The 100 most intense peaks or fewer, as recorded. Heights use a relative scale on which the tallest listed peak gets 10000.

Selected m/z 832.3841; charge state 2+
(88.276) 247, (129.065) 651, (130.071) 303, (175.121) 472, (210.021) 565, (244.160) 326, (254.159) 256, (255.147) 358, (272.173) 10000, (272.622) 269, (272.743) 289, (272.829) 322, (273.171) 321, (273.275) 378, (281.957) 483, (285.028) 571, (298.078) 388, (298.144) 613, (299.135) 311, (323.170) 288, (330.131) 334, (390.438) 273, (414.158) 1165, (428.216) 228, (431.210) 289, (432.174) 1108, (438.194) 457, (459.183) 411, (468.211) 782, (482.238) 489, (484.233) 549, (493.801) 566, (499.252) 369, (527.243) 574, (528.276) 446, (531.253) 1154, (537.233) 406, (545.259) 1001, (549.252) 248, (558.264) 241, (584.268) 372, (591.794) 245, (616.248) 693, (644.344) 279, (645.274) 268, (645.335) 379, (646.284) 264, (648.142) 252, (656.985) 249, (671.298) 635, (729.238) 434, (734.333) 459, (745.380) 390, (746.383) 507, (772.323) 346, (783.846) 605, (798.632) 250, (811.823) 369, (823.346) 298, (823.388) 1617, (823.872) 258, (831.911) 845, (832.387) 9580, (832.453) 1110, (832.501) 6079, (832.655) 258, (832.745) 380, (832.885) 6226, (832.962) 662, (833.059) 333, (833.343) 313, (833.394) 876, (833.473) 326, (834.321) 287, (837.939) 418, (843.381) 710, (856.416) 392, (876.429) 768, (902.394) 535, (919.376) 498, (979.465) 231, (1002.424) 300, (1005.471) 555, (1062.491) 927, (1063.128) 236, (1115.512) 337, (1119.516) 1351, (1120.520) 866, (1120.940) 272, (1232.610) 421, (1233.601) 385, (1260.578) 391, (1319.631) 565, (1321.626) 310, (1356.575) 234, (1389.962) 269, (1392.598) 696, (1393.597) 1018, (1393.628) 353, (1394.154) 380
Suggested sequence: AGESSLGGEMTISGDPR
Assignment confidence: high, 99%
Mods: none | Precursor mass error: +1.0 ppm | Share of listed intensity explained: 48% | Cleavages seen: 12 of 16 | Species: Equus caballus | Order not shown by the fragments: A1-G2, E3-S4, S13-D15
Matched peaks: 175.121 is y1, 272.173 is y2, 531.253 is y5, 644.344 is y6, 745.380 is y7, 876.429 is y8, 1005.471 is y9, 1062.491 is y10, 1119.516 is y11, 1232.610 is y12, 1319.631 is y13, 129.065 is b2, 432.174 is b5, 545.259 is b6, 919.376 is b10, 1392.598 is b15, 255.147 is y2-NH3, 414.158 is b5-H2O, 527.243 is b6-H2O, 584.268 is b7-H2O, 1002.424 is b11-H2O, 1115.512 is b12-H2O, 823.388 is p-H2O²⁺, 823.872 is p-NH3²⁺, 832.387 is p²⁺, 1120.520 is y11+i, 1393.597 is b15+i

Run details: Source organism: Equus caballus. Sample details: material: spermatozoa; method: reversed-phase UHPLC, positive ESI, Q-TOF, auto MS/MS, label-free. The protein sample was treated with trypsin for digestion. Fragmentation method: CID.